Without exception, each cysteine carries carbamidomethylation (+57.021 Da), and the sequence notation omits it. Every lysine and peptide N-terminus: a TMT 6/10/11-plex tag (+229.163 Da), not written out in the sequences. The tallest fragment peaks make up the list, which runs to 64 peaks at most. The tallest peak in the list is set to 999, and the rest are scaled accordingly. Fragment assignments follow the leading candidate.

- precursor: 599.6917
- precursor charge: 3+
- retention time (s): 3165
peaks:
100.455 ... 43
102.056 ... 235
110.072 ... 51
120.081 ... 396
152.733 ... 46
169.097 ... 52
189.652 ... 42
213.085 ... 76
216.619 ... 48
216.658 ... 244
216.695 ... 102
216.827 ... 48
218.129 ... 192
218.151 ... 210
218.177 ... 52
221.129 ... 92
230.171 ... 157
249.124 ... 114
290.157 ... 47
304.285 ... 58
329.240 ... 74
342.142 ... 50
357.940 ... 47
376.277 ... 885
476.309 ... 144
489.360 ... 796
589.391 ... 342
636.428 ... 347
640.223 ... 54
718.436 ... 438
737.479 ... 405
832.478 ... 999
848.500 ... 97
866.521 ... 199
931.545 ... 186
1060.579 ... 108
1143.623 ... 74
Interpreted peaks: 832.478 b5, 376.277 y1, 489.360 y2, 718.436 b4, 737.479 y4, 120.081 imm. F, 636.428 y3, 589.391 b3, 102.056 imm. E, 866.521 y5, 931.545 b6, 230.171 tag ion, 476.309 b2, 249.124 internal-TF, 1060.579 b7, 848.500 y5-H2O, 221.129 internal-TF-CO, 1143.623 b8-H2O, 329.240 b1
Shortlist:
1. VFLENVETFIK: firm
Mods: only the fixed ones | Elemental formula: C80[13C]8H139N15[15N]2O22 | Bonds covered: 10 of 10 | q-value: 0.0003 | Residues the ladder does not order: none

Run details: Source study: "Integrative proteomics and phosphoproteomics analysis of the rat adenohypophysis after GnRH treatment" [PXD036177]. In terms of species, the sample is from Rattus norvegicus. The sample: material: adenohypophysis; multiplexed conditions: negative control and GnRH (gonadorelin) treated. Protease: trypsin. Mass spectrometer: Q Exactive HF. Fragmentation method: HCD.